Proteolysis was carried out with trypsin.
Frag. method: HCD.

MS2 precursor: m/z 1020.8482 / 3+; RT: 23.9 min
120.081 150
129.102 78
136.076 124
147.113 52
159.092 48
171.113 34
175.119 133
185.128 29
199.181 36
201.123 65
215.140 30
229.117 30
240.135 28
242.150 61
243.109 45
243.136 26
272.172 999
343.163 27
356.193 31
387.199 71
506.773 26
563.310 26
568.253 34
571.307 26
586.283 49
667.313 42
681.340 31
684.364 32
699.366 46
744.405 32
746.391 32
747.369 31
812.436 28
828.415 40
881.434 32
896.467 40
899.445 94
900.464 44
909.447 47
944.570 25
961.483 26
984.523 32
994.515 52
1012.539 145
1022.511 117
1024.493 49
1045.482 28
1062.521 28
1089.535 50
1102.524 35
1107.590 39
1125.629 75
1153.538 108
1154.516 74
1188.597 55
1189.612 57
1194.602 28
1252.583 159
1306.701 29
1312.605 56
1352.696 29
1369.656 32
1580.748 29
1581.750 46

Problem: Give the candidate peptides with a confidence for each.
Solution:
- EAQKELEALIQNLDNVVEDYM(+15.99)LVDPR - near certain, 99%

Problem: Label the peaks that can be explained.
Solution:
175.119	y1
272.172	y2
387.199	y3
746.391	y6
909.447	y7
1024.493	y8
1153.538	y9
1252.583	y10
1580.748	y13
586.283	b5
699.366	b6
828.415	b7
899.445	b8
1012.539	b9
506.773	b9++
1125.629	b10
563.310	b10++
684.364	b12++
568.253	y9-H2O++
1188.597	y10-CH4SO
881.434	b8-H2O
994.515	b9-H2O
1107.590	b10-H2O
896.467	b16-NH3++
185.128	int(AL)
201.123	int(LD-CO)
215.140	int(EL-CO)
229.117	int(LD)
242.150	int(IQ)
243.109	int(QN)
243.136	int(EL)
343.163	int(NLD)
356.193	int(IQN)
136.076	imm. Y
1581.750	y13 13C

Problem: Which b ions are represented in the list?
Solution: b5, b6, b7, b8, b9, b10 and b12.

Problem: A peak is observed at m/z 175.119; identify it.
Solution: m/z 175.119 is labelled y1, which refers to the last residue (R), charge 1+.

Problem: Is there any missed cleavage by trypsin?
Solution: 1, located after K4.